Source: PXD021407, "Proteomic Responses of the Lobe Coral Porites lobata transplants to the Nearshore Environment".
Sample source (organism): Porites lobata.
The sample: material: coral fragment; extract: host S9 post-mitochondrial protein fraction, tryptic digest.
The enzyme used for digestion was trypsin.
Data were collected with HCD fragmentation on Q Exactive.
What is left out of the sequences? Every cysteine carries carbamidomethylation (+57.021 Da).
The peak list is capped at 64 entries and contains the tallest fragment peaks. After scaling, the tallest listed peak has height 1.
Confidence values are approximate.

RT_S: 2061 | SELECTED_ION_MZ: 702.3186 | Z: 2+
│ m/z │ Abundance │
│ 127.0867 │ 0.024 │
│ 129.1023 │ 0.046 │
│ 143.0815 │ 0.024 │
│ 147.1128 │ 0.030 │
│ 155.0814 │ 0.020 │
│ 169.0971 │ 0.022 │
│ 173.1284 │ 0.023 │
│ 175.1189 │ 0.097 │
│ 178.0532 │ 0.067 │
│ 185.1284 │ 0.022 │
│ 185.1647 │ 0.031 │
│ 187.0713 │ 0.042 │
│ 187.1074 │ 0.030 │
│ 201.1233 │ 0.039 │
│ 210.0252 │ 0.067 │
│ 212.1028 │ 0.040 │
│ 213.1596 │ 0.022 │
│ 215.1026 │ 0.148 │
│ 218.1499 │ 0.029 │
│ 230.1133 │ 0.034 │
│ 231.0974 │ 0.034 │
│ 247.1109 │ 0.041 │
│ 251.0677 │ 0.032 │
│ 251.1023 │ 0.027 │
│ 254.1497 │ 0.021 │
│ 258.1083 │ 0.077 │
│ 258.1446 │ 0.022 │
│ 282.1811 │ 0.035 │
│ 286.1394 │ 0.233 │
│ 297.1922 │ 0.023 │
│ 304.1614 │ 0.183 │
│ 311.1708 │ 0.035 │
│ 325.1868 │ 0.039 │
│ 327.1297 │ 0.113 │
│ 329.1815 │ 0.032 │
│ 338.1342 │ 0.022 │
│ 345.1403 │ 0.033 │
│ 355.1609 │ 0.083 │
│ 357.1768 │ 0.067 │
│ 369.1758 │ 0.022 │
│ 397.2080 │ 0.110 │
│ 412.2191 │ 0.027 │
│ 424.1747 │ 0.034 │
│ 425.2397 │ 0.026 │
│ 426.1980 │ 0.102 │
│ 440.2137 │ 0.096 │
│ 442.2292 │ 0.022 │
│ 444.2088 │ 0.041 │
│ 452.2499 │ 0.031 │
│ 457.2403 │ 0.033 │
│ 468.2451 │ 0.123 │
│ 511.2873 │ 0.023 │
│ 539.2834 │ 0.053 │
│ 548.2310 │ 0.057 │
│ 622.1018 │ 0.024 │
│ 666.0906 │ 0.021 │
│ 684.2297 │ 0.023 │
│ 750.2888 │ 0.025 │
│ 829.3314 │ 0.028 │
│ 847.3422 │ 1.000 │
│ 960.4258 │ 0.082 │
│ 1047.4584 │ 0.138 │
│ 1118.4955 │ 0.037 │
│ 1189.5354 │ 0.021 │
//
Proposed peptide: VDAASIPSDEDER
Confidence: 99%
PTMs: none; Monoisotopic mass: 1402.6212 Da; From protein: lactoylglutathione lyase (PLOB_00008721, A0ABN8QT14); Protein positions: 68-80
Annotation: y1+ at 175.1189, y2+ at 304.1614, y4+ at 548.2310, y6+ at 750.2888, y7+ at 847.3422, y7++ at 424.1747, y8+ at 960.4258, y9+ at 1047.4584, y10+ at 1118.4955, y11+ at 1189.5354, b2+ at 215.1026, b3+ at 286.1394, b4+ at 357.1768, b5+ at 444.2088, y7-H2O+ at 829.3314, b5-H2O+ at 426.1980, b6-H2O+ at 539.2834, a2+ at 187.1074, a3+ at 258.1446, a4+ at 329.1815, int. AA at 143.0815, int. SI-CO at 173.1284, int. DA at 187.0713, int. SI at 201.1233, int. AAS-H2O at 212.1028, int. AAS at 230.1133, int. DAA at 258.1083, int. DAAS at 345.1403